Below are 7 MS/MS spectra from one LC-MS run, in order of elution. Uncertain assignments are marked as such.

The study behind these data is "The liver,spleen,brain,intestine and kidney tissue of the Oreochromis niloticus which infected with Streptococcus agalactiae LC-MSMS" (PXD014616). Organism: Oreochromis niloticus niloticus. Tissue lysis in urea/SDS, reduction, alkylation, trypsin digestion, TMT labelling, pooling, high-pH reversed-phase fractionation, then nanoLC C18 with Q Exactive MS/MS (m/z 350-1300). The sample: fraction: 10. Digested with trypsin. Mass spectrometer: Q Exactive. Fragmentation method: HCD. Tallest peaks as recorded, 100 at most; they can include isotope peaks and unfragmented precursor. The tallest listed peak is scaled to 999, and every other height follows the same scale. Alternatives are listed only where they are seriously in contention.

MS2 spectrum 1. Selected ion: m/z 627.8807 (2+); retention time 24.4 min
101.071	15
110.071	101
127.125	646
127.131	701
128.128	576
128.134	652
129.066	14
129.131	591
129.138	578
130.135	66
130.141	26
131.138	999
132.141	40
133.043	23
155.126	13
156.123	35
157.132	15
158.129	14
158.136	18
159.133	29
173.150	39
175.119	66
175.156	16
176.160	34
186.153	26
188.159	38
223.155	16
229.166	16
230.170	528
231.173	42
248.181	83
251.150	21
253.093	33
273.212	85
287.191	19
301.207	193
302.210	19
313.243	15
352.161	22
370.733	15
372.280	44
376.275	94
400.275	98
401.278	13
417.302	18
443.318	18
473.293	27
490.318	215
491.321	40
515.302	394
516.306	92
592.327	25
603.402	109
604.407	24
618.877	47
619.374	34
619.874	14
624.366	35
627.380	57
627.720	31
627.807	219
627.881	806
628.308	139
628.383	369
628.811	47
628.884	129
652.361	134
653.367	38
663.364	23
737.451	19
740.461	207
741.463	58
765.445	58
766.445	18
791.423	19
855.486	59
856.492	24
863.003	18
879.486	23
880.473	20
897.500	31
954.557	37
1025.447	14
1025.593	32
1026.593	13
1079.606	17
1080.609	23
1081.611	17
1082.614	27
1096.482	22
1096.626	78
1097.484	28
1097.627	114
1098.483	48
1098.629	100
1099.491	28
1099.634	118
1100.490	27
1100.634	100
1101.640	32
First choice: (+229.16)-AVDHINK(+229.16) (99%)
Modified residues: a TMT 6/10/11-plex tag on the N-terminus and a TMT 6/10/11-plex tag on K7 | Molecular formula: C50[13C]8H97N13[15N]2O15 | Backbone bonds with an ion: 6 of 6 | Protein: phosphopyruvate hydratase (ENO1, A0A669E8K2) | Species: Oreochromis niloticus
Fragment matches: imm H = 110.071; tag reporter = 127.125; tag reporter = 127.131; tag reporter = 128.128; tag reporter = 128.134; tag reporter = 129.131; tag reporter = 129.138; tag reporter = 130.135; tag reporter = 130.141; tag reporter = 131.138; tag reporter iso1 = 132.141; internal-HI-CO = 223.155; whole tag = 230.170; whole tag iso1 = 231.173; internal-HI = 251.150; internal-DH = 253.093; a1 = 273.212; b1 = 301.207; b1 iso1 = 302.210; internal-VDH = 352.161; y4^2+ = 370.733; a2 = 372.280; y1 = 376.275; b2 = 400.275; b2 iso1 = 401.278; y2-NH3 = 473.293; y2 = 490.318; y2 iso1 = 491.321; b3 = 515.302; b3 iso1 = 516.306; y3 = 603.402; y3 iso1 = 604.407; prec-H2O^2+ = 618.877; prec-H2O^2+ iso1 = 619.374; prec-H2O^2+ iso2 = 619.874; a4 = 624.366; prec^2+ = 627.881; prec^2+ iso1 = 628.383; prec^2+ iso2 = 628.884; b4 = 652.361; b4 iso1 = 653.367; a5 = 737.451; y4 = 740.461; y4 iso1 = 741.463; b5 = 765.445; b5 iso1 = 766.445; y5 = 855.486; y5 iso1 = 856.492; b6 = 879.486; y6 = 954.557

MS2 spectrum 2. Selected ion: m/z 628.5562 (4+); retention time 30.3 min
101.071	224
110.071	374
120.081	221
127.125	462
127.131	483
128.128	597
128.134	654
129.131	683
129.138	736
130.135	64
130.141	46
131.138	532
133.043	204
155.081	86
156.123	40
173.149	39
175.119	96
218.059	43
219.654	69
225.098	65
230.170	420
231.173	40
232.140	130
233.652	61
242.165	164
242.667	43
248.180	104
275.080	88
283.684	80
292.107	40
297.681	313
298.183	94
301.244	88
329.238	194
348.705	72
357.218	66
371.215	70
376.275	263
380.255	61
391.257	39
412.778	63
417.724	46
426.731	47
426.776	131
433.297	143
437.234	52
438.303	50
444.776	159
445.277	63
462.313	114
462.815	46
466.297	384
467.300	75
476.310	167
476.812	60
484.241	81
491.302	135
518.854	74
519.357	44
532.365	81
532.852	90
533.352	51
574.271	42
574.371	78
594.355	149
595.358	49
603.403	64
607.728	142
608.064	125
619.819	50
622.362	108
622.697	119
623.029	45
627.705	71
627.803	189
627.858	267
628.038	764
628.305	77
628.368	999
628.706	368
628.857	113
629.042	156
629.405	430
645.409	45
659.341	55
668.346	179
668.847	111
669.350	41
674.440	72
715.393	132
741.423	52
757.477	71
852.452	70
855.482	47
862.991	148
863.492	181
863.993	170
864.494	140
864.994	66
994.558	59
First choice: unknown

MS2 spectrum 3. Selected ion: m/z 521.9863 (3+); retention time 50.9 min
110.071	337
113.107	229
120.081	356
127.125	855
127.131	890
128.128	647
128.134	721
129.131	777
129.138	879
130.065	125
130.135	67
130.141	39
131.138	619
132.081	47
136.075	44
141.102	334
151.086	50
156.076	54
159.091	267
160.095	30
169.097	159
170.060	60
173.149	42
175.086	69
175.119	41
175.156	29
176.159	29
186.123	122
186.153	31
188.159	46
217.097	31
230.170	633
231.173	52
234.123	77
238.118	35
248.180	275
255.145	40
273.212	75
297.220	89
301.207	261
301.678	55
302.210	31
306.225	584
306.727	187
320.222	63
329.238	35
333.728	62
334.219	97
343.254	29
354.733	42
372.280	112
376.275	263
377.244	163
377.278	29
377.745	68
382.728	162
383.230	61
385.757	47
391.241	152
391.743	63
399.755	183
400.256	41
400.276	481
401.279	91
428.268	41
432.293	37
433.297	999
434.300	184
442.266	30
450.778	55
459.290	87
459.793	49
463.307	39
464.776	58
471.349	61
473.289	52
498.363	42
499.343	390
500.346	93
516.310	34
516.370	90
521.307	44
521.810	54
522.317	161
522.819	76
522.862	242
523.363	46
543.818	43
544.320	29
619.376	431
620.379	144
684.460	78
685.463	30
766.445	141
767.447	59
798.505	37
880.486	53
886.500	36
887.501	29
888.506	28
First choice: unknown

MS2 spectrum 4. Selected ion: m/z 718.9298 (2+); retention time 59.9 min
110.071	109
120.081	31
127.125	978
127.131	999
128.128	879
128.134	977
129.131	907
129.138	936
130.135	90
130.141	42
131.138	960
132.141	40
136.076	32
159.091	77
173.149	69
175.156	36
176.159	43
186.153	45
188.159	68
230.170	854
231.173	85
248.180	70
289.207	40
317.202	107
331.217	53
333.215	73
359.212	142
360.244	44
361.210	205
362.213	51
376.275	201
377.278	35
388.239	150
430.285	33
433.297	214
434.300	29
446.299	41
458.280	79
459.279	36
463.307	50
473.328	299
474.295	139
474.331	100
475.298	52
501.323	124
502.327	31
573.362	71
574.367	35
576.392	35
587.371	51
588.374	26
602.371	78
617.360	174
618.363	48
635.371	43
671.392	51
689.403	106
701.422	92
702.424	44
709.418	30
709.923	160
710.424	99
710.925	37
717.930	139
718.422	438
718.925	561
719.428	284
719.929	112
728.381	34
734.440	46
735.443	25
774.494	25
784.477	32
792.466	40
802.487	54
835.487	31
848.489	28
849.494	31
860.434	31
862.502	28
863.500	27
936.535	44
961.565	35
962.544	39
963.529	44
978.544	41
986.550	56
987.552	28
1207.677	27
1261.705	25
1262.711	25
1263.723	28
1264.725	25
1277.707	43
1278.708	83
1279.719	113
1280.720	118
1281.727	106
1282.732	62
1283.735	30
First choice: (+229.16)-TGITSIMQK(+229.16) (99%)
Modified residues: a TMT 6/10/11-plex tag on the N-terminus and a TMT 6/10/11-plex tag on K9 | Molecular formula: C57[13C]8H115N13[15N]2O18S | Backbone bonds with an ion: 7 of 8
Fragment matches: tag reporter = 127.125; tag reporter = 127.131; tag reporter = 128.128; tag reporter = 128.134; tag reporter = 129.131; tag reporter = 129.138; tag reporter = 130.135; tag reporter = 130.141; tag reporter = 131.138; tag reporter iso1 = 132.141; whole tag = 230.170; whole tag iso1 = 231.173; b1 = 331.217; a2 = 360.244; y1 = 376.275; y1 iso1 = 377.278; b2 = 388.239; a3 = 473.328; a3 iso1 = 474.331; b3 = 501.323; b3 iso1 = 502.327; b4 = 602.371; y3-H2O = 617.360; y3-H2O iso1 = 618.363; y3 = 635.371; b5-H2O = 671.392; b5 = 689.403; prec-H2O^2+ = 709.923; prec-H2O^2+ iso1 = 710.424; prec-H2O^2+ iso2 = 710.925; prec^2+ = 718.925; prec^2+ iso1 = 719.428; prec^2+ iso2 = 719.929; a6 = 774.494; b6-H2O = 784.477; b6 = 802.487; y5 = 835.487; y6 = 936.535

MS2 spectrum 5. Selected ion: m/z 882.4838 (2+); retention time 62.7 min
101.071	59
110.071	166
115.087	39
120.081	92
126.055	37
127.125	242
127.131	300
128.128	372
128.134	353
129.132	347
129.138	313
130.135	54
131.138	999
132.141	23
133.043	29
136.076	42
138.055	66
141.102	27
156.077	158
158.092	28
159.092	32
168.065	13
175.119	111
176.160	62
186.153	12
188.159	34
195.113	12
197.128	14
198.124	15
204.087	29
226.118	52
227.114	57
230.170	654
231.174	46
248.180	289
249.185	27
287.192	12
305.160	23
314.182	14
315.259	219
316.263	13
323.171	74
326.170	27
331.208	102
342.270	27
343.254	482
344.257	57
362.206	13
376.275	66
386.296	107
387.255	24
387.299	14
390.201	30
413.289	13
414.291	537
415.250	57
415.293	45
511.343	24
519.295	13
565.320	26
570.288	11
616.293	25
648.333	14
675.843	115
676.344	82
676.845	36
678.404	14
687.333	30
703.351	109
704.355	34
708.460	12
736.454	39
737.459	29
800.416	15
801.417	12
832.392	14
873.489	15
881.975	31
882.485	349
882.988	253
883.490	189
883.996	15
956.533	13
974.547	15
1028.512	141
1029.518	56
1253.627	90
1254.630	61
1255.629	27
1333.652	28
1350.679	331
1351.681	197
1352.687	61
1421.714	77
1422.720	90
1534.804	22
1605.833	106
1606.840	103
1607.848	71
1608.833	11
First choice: (+229.16)-LAPPQPVEGWEGVR (99%)
Modified residues: a TMT 6/10/11-plex tag on the N-terminus | Molecular formula: C78[13C]4H127N20[15N]O22 | Backbone bonds with an ion: 8 of 13
Fragment matches: imm Q = 101.071; tag reporter = 127.125; tag reporter = 127.131; tag reporter = 128.128; tag reporter = 128.134; tag reporter = 129.132; tag reporter = 129.138; tag reporter = 130.135; tag reporter = 131.138; tag reporter iso1 = 132.141; y1-NH3 = 158.092; imm W = 159.092; y1 = 175.119; internal-PP = 195.113; internal-PV = 197.128; internal-PQ-CO = 198.124; internal-PQ = 226.118; whole tag = 230.170; whole tag iso1 = 231.174; y3-NH3 = 314.182; a1 = 315.259; a1 iso1 = 316.263; internal-PPQ = 323.171; internal-PVE = 326.170; y3 = 331.208; b1 = 343.254; b1 iso1 = 344.257; a2 = 386.296; a2 iso1 = 387.299; b2 = 414.291; b2 iso1 = 415.293; b3 = 511.343; internal-PPQPV = 519.295; internal-PPQPVE = 648.333; y12^2+ = 675.843; y12^2+ iso1 = 676.344; y12^2+ iso2 = 676.845; y6 = 703.351; y6 iso1 = 704.355; a5 = 708.460; b5 = 736.454; b5 iso1 = 737.459; y7 = 832.392; prec^2+ = 882.485; prec^2+ iso1 = 882.988; prec^2+ iso2 = 883.490; prec^2+ iso3 = 883.996; y9 = 1028.512; y9 iso1 = 1029.518; y11 = 1253.627; y11 iso1 = 1254.630; y11 iso2 = 1255.629; y12-NH3 = 1333.652; y12 = 1350.679; y12 iso1 = 1351.681; y12 iso2 = 1352.687; y13 = 1421.714; y13 iso1 = 1422.720

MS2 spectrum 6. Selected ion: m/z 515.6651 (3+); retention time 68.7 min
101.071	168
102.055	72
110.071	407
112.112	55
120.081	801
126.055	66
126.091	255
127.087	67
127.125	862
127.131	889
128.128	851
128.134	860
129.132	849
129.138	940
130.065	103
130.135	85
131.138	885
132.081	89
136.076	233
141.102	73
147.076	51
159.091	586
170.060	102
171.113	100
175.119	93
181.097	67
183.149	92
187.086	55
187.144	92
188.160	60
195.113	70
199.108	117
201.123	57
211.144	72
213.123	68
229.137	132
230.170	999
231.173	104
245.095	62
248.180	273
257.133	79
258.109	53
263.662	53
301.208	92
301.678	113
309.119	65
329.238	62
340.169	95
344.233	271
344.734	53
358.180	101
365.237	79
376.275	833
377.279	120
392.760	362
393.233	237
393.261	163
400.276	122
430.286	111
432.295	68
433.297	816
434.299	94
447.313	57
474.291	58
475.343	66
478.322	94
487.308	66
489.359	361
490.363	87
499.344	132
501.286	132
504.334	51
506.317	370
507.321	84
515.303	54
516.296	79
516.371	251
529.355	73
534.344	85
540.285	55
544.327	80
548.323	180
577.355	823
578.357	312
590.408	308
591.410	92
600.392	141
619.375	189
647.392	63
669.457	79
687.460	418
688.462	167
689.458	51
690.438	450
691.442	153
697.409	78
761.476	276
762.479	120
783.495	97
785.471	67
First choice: (+229.16)-YLAIAPPTIK(+229.16) (99%)
Modified residues: a TMT 6/10/11-plex tag on the N-terminus and a TMT 6/10/11-plex tag on K10 | Molecular formula: C69[13C]8H127N13[15N]2O17 | Backbone bonds with an ion: 9 of 9 | Protein: DNA damage-binding protein 1 (DDB1, A0A669EFJ3) | Species: Oreochromis niloticus
Fragment matches: tag reporter = 127.125; tag reporter = 127.131; tag reporter = 128.128; tag reporter = 128.134; tag reporter = 129.132; tag reporter = 129.138; tag reporter = 130.135; tag reporter = 131.138; imm Y = 136.076; whole tag = 230.170; whole tag iso1 = 231.173; y4^2+ = 344.233; y4^2+ iso1 = 344.734; a1 = 365.237; y1 = 376.275; y1 iso1 = 377.279; y5^2+ = 392.760; b1 = 393.233; y5^2+ iso1 = 393.261; a2 = 478.322; y2 = 489.359; y2 iso1 = 490.363; b2 = 506.317; b2 iso1 = 507.321; b3 = 577.355; b3 iso1 = 578.357; y3 = 590.408; y3 iso1 = 591.410; y4 = 687.460; y4 iso1 = 688.462; b4 = 690.438; b4 iso1 = 691.442; b5 = 761.476; b5 iso1 = 762.479

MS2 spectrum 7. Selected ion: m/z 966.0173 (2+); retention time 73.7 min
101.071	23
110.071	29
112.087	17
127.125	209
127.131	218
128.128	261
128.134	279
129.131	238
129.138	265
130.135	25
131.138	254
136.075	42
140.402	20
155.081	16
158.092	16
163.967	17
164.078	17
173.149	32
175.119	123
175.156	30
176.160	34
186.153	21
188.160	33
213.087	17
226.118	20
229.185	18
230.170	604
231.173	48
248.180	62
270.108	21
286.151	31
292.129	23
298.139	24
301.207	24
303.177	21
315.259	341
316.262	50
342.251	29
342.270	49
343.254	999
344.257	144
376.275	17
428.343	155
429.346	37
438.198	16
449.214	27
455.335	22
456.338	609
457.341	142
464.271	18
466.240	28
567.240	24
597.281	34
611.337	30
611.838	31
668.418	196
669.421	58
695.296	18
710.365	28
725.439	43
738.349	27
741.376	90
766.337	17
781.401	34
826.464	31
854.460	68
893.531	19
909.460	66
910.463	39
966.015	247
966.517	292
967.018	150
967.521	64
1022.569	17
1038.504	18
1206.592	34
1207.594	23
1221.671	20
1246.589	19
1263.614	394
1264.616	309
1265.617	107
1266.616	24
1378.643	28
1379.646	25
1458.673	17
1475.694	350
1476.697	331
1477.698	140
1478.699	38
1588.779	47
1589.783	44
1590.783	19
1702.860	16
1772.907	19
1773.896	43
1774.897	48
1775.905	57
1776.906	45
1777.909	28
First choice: (+229.16)-LIPDGPAEQALMYQR (99%)
Modified residues: a TMT 6/10/11-plex tag on the N-terminus | Molecular formula: C83[13C]4H140N21[15N]O25S | Backbone bonds with an ion: 13 of 14
Fragment matches: imm Q = 101.071; imm R-NH3 = 112.087; tag reporter = 127.125; tag reporter = 127.131; tag reporter = 128.128; tag reporter = 128.134; tag reporter = 129.131; tag reporter = 129.138; tag reporter = 130.135; tag reporter = 131.138; imm Y = 136.075; internal-GP = 155.081; y1-NH3 = 158.092; y1 = 175.119; internal-PD = 213.087; internal-GPA = 226.118; whole tag = 230.170; whole tag iso1 = 231.173; internal-PDG = 270.108; y2-NH3 = 286.151; internal-YQ = 292.129; internal-PAE = 298.139; y2 = 303.177; a1 = 315.259; a1 iso1 = 316.262; b1 = 343.254; b1 iso1 = 344.257; a2 = 428.343; a2 iso1 = 429.346; internal-PDGPA = 438.198; y3-NH3 = 449.214; b2 = 456.338; b2 iso1 = 457.341; y3 = 466.240; internal-PDGPAE = 567.240; y4 = 597.281; b4 = 668.418; b4 iso1 = 669.421; y5 = 710.365; b5 = 725.439; y13^2+ = 738.349; y6 = 781.401; b7 = 893.531; y7 = 909.460; y7 iso1 = 910.463; prec^2+ = 966.015; prec^2+ iso1 = 966.517; prec^2+ iso2 = 967.018; prec^2+ iso3 = 967.521; b8 = 1022.569; y8 = 1038.504; y10 = 1206.592; y10 iso1 = 1207.594; b10 = 1221.671; y11-NH3 = 1246.589; y11 = 1263.614; y11 iso1 = 1264.616; y11 iso2 = 1265.617; y11 iso3 = 1266.616; y12 = 1378.643; y12 iso1 = 1379.646; y13-NH3 = 1458.673; y13 = 1475.694; y13 iso1 = 1476.697; y13 iso2 = 1477.698; y13 iso3 = 1478.699; y14 = 1588.779; y14 iso1 = 1589.783; y14 iso2 = 1590.783